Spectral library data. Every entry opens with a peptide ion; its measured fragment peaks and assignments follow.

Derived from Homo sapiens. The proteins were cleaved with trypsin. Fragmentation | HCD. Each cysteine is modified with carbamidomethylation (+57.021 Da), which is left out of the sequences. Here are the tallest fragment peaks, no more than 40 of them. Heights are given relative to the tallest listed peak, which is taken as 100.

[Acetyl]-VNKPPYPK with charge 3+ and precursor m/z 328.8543
mass = 110.072 rel_int = 4, mass = 114.091 rel_int = 100 ion = a1+, mass = 116.071 rel_int = 4, mass = 120.081 rel_int = 7, mass = 129.102 rel_int = 52 ion = y1-H2O+, mass = 130.086 rel_int = 10 ion = y1-NH3+,
mass = 136.076 rel_int = 18 ion = imm. Y, mass = 147.113 rel_int = 27 ion = y1+, mass = 171.113 rel_int = 23, mass = 175.119 rel_int = 9, mass = 183.150 rel_int = 12, mass = 184.107 rel_int = 9,
mass = 199.108 rel_int = 8, mass = 209.092 rel_int = 21, mass = 211.145 rel_int = 4, mass = 226.119 rel_int = 15, mass = 226.155 rel_int = 9 ion = y2-H2O+, mass = 228.136 rel_int = 4 ion = a2+,
mass = 233.128 rel_int = 6, mass = 238.121 rel_int = 5 ion = b2-H2O+, mass = 241.141 rel_int = 6 ion = b4++, mass = 243.146 rel_int = 7 ion = int. NK, mass = 244.166 rel_int = 65 ion = y2+, mass = 256.131 rel_int = 6 ion = b2+,
mass = 275.671 rel_int = 5, mass = 278.185 rel_int = 62, mass = 301.172 rel_int = 11 ion = y5++, mass = 345.225 rel_int = 33, mass = 357.203 rel_int = 7, mass = 358.177 rel_int = 11 ion = int. PPY,
mass = 365.221 rel_int = 7 ion = y6++, mass = 370.210 rel_int = 8, mass = 404.226 rel_int = 4, mass = 407.229 rel_int = 9 ion = y3+, mass = 422.240 rel_int = 7 ion = y7++, mass = 458.309 rel_int = 34,
mass = 481.277 rel_int = 6 ion = b4+, mass = 504.281 rel_int = 15 ion = y4+, mass = 555.361 rel_int = 13, mass = 601.335 rel_int = 64 ion = y5+
Chance of being right: 0.99

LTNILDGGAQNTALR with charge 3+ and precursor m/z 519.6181
mass = 101.072 rel_int = 29 ion = imm. Q, mass = 120.081 rel_int = 83, mass = 129.103 rel_int = 21, mass = 136.076 rel_int = 19, mass = 142.123 rel_int = 17, mass = 147.113 rel_int = 16,
mass = 175.119 rel_int = 61 ion = y1+, mass = 183.113 rel_int = 14, mass = 187.144 rel_int = 26 ion = a2+, mass = 197.129 rel_int = 20 ion = b2-H2O+, mass = 200.140 rel_int = 59 ion = int. NI-CO, mass = 201.124 rel_int = 26,
mass = 215.140 rel_int = 21 ion = b2+, mass = 216.098 rel_int = 37 ion = int. TN, mass = 219.150 rel_int = 90, mass = 228.135 rel_int = 23 ion = int. NI, mass = 230.078 rel_int = 19 ion = int. DGG, mass = 247.145 rel_int = 69,
mass = 288.204 rel_int = 29 ion = y2+, mass = 299.062 rel_int = 35, mass = 311.171 rel_int = 32 ion = b3-H2O+, mass = 329.183 rel_int = 44 ion = b3+, mass = 342.694 rel_int = 16 ion = y6-H2O++, mass = 359.241 rel_int = 46 ion = y3+,
mass = 414.272 rel_int = 19 ion = a4+, mass = 442.268 rel_int = 28 ion = b4+, mass = 460.288 rel_int = 45 ion = y4+, mass = 556.321 rel_int = 18 ion = y5-H2O+, mass = 557.306 rel_int = 29 ion = y5-NH3+, mass = 574.332 rel_int = 100 ion = y5+,
mass = 592.314 rel_int = 30, mass = 685.363 rel_int = 47 ion = y6-NH3+, mass = 691.382 rel_int = 24, mass = 692.385 rel_int = 39, mass = 702.392 rel_int = 45 ion = y6+, mass = 790.455 rel_int = 15,
mass = 791.452 rel_int = 37, mass = 887.469 rel_int = 21 ion = y9+, mass = 985.474 rel_int = 14 ion = y10-NH3+, mass = 1002.499 rel_int = 24 ion = y10+
Chance of being right: 0.99

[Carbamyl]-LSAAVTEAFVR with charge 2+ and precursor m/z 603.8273
mass = 101.071 rel_int = 19, mass = 102.055 rel_int = 22 ion = imm. E, mass = 104.053 rel_int = 7, mass = 110.072 rel_int = 29, mass = 120.081 rel_int = 100 ion = imm. F, mass = 129.102 rel_int = 89 ion = a1+,
mass = 130.065 rel_int = 20, mass = 130.086 rel_int = 22, mass = 136.076 rel_int = 33, mass = 143.118 rel_int = 19, mass = 147.113 rel_int = 43, mass = 157.097 rel_int = 33 ion = b1+,
mass = 159.077 rel_int = 14 ion = int. SA, mass = 159.092 rel_int = 26, mass = 175.119 rel_int = 59 ion = y1+, mass = 183.113 rel_int = 21 ion = int. VT-H2O, mass = 197.128 rel_int = 14, mass = 201.123 rel_int = 21 ion = int. VT,
mass = 215.139 rel_int = 17, mass = 226.118 rel_int = 65 ion = b2-H2O+, mass = 243.135 rel_int = 17, mass = 244.130 rel_int = 26 ion = b2+, mass = 254.151 rel_int = 8, mass = 297.155 rel_int = 51 ion = b3-H2O+,
mass = 311.172 rel_int = 25 ion = y5++, mass = 315.166 rel_int = 59 ion = b3+, mass = 333.192 rel_int = 18, mass = 386.205 rel_int = 37 ion = b4+, mass = 408.221 rel_int = 7, mass = 436.322 rel_int = 13,
mass = 446.326 rel_int = 18, mass = 492.292 rel_int = 20 ion = y4+, mass = 525.233 rel_int = 12, mass = 585.369 rel_int = 8, mass = 621.337 rel_int = 28 ion = y5+, mass = 722.383 rel_int = 84 ion = y6+,
mass = 821.450 rel_int = 62 ion = y7+, mass = 892.489 rel_int = 58 ion = y8+, mass = 963.524 rel_int = 21 ion = y9+, mass = 1050.557 rel_int = 37 ion = y10+
Chance of being right: 0.99

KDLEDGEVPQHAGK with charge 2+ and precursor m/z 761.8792
mass = 110.071 rel_int = 38 ion = imm. H, mass = 129.102 rel_int = 100 ion = y1-H2O+, mass = 130.086 rel_int = 29 ion = y1-NH3+, mass = 147.113 rel_int = 43 ion = y1+, mass = 204.134 rel_int = 16 ion = y2+, mass = 215.139 rel_int = 27 ion = int. LE-CO,
mass = 226.119 rel_int = 16 ion = b2-H2O+, mass = 242.150 rel_int = 48, mass = 243.133 rel_int = 27 ion = int. LE, mass = 244.133 rel_int = 33 ion = b2+, mass = 244.165 rel_int = 94, mass = 258.144 rel_int = 14 ion = y3-NH3+,
mass = 260.196 rel_int = 28, mass = 275.171 rel_int = 61 ion = y3+, mass = 371.191 rel_int = 14, mass = 412.230 rel_int = 29 ion = y4+, mass = 486.260 rel_int = 13 ion = b4+, mass = 501.235 rel_int = 15,
mass = 502.234 rel_int = 45, mass = 550.786 rel_int = 13, mass = 559.289 rel_int = 34, mass = 571.287 rel_int = 70, mass = 601.277 rel_int = 29 ion = b5+, mass = 614.320 rel_int = 24,
mass = 624.794 rel_int = 29 ion = b11++, mass = 637.338 rel_int = 93 ion = y6+, mass = 660.308 rel_int = 29 ion = b12++, mass = 697.834 rel_int = 24 ion = y13++, mass = 742.412 rel_int = 45, mass = 745.378 rel_int = 32,
mass = 746.370 rel_int = 29, mass = 753.368 rel_int = 14 ion = precursor-NH3++, mass = 753.862 rel_int = 31, mass = 787.347 rel_int = 14 ion = b7+, mass = 886.414 rel_int = 49 ion = b8+, mass = 887.402 rel_int = 14,
mass = 922.463 rel_int = 42 ion = y9+, mass = 1037.487 rel_int = 36 ion = y10+, mass = 1111.513 rel_int = 30 ion = b10+, mass = 1394.642 rel_int = 14 ion = y13+
Chance of being right: 0.99